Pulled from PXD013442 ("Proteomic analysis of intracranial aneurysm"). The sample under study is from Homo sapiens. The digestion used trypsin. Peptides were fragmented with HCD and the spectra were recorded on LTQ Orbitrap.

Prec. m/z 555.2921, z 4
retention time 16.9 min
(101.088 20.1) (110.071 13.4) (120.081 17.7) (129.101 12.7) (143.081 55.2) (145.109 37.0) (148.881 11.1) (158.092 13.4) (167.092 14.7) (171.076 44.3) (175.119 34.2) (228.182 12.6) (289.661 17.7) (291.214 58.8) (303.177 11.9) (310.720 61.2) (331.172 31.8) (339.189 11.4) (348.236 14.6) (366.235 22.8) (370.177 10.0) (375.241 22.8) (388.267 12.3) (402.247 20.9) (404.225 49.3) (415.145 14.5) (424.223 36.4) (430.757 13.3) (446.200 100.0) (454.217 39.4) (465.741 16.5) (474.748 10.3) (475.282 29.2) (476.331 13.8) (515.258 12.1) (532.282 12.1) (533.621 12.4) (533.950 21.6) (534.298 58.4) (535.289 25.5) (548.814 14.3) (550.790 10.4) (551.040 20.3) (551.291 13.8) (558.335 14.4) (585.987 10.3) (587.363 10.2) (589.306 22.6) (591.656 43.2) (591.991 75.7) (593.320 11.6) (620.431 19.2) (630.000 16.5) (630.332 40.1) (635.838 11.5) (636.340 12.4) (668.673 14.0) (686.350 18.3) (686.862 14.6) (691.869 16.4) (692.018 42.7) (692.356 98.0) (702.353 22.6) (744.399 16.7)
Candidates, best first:
1) [iTRAQ4plex]-ADDK[iTRAQ4plex]ETC[Propionamide]FAEEGK[iTRAQ4plex]K[iTRAQ4plex] [fairly confident]
Molecular formula: C84[13C]12H156N22[15N]4O31S
Precursor mass error: -1.9 ppm
Matched intensity: 43%
Backbone bonds with an ion: 9 of 13
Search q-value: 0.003
From protein: Albumin (ALB, P02768)
Residues: 585-598
Organism: Homo sapiens
Residues the ladder does not order: A1-D2, K4-E5, A9-E10, G12-K13
Labelled peaks:
mz,ion
291.214,y1
620.431,y3
310.720,y3++
375.241,y4++
475.282,y6++
548.814,y7++
635.838,y8++
591.656,y11+++
630.000,y12+++
331.172,b2
446.200,b3
424.223,b5++
474.748,b6++
366.235,y4-H2O++
430.757,y5-H2O++
465.741,b6-H2O++
303.177,a2
550.790,prec-H2O++++
551.040,prec-NH3++++
120.081,Imm-F
145.109,tag ion
551.291,prec-NH3++++ isotope
591.991,y11+++ isotope
636.340,y8++ isotope